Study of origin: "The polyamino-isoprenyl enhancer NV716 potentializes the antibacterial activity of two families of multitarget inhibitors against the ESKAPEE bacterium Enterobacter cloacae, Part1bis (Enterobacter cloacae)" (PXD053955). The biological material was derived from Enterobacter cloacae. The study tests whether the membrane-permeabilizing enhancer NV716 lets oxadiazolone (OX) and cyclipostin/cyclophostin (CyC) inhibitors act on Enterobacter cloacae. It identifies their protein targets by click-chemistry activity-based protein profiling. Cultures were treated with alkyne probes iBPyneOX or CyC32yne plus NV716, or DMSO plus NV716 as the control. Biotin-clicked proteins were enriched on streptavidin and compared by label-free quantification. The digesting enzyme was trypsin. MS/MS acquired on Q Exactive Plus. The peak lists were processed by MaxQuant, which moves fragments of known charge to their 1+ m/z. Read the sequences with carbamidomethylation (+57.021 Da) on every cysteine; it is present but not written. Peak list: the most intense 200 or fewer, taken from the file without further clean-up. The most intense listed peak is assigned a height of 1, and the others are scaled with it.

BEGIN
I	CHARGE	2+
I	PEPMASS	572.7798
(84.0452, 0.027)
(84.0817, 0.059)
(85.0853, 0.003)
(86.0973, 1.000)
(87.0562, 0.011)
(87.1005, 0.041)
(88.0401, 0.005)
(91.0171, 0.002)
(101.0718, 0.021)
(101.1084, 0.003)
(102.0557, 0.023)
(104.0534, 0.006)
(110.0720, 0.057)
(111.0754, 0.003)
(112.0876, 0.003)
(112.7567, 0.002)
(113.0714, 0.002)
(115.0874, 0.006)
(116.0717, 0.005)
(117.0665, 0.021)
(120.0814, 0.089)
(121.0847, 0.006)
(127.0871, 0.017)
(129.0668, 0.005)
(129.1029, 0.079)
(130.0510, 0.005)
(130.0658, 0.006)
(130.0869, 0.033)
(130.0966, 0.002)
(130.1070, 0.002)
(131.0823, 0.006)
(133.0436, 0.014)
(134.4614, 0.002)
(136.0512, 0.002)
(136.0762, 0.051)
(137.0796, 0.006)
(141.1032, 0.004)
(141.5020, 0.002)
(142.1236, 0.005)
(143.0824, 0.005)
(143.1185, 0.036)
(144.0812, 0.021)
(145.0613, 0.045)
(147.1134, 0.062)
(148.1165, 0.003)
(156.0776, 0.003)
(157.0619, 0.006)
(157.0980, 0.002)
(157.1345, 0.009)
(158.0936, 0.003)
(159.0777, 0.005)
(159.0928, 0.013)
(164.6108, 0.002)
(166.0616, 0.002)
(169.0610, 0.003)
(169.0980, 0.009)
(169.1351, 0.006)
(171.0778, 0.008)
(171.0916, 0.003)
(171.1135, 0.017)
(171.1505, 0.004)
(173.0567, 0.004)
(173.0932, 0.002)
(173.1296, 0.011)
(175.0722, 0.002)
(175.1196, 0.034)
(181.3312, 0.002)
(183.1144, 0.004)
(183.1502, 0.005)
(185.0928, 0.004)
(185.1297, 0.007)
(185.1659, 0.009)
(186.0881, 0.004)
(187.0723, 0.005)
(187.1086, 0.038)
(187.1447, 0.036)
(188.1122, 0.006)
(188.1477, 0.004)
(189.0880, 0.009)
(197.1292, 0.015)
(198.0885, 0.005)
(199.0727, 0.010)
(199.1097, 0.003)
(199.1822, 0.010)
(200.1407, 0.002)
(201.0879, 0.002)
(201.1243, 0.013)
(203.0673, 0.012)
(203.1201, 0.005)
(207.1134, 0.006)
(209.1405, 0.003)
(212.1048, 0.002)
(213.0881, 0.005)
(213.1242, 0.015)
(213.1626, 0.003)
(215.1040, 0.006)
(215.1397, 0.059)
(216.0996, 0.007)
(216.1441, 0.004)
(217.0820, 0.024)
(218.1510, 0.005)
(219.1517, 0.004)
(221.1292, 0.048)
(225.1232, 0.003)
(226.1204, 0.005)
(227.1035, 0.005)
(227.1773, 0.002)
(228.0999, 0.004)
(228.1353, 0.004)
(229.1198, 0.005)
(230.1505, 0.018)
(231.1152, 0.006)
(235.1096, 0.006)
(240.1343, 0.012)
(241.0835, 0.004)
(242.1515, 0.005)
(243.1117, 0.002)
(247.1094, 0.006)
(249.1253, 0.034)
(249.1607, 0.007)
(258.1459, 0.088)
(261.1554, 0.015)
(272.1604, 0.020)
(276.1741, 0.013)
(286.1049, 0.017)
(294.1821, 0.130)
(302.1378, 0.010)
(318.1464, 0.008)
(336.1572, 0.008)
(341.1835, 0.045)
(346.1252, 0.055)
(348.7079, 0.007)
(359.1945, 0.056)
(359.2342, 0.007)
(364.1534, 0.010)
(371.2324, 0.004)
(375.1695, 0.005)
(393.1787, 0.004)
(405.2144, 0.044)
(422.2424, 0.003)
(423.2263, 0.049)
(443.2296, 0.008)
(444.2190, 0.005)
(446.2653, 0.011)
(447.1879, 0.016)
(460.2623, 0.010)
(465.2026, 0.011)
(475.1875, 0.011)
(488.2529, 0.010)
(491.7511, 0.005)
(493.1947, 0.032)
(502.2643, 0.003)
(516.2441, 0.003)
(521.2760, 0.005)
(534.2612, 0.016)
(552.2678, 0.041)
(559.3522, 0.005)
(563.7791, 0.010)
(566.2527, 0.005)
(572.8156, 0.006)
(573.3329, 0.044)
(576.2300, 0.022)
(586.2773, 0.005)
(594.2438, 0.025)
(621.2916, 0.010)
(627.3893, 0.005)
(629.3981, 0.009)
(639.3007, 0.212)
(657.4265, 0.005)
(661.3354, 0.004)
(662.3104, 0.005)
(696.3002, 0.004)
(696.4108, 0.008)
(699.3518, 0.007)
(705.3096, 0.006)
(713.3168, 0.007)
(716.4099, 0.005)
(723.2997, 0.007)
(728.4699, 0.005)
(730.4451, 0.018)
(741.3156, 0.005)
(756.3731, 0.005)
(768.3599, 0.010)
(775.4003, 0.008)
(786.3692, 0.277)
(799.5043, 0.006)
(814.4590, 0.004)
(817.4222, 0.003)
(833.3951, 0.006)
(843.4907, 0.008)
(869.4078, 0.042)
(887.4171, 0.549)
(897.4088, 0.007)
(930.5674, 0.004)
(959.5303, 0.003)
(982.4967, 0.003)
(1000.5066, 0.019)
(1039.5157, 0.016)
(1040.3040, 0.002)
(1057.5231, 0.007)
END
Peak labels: 86.10 Imm-L/I, 887.42 y7, 786.37 y6, 639.30 y5, 294.18 y2, 120.08 Imm-F, 258.15 b3, 129.10 y1-H2O, 147.11 y1, 215.14 int(IT), 84.08 Imm-K-NH3, 359.19 b4, 346.13 int(SEE), 423.23 y3, 221.13 int(TF-CO), 145.06 b2, 341.18 b4-H2O, 405.21 y3-H2O, 869.41 y7-H2O, 552.27 y4, 87.10 Imm-L/I isotope, 143.12 int(GI-CO), 187.14 int(IT-CO), 249.13 int(TF), 130.09 y1-NH3, 493.19 int(FSEE), 84.05 Imm-E-H2O, 217.08 int(SE), 102.06 Imm-E, 117.07 a2, 272.16 int(GIT), 1000.51 y8, 230.15 a3, 171.11 int(GI), 534.26 y4-H2O, 1039.52 y9-H2O, 197.13 int(IT-H2O), 276.17 y2-H2O, 240.13 b3-H2O, 465.20 int(TFSE), 563.78 p-H2O++, 364.15 int(FSE), 199.07 int(SE-H2O), 768.36 y6-H2O, 488.25 b5-H2O, 621.29 y5-H2O, 189.09 int(SE-CO), 336.16 int(TFS), 318.15 int(TFS-H2O), 1057.52 y9, 231.12 int(TF-H2O), 207.11 int(FS-CO), 235.11 int(FS), 121.08 Imm-F isotope, 491.75 y8-H2O++, 216.14 int(IT) isotope, 188.15 int(IT-CO) isotope, 148.12 y1 isotope, 101.11 Imm-K, 85.09 Imm-K-NH3 isotope, 982.50 y8-H2O
Sequences that fit: {"SGITFSEEFK": "99%"}
Calculated mass: 1143.5448 Da; Precursor mass error: +0.2 ppm; Share of listed intensity explained: 77%; Cleavages seen: 9 of 9; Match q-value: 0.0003; Measured neutral mass: 1143.545 Da; Residues the ladder does not order: none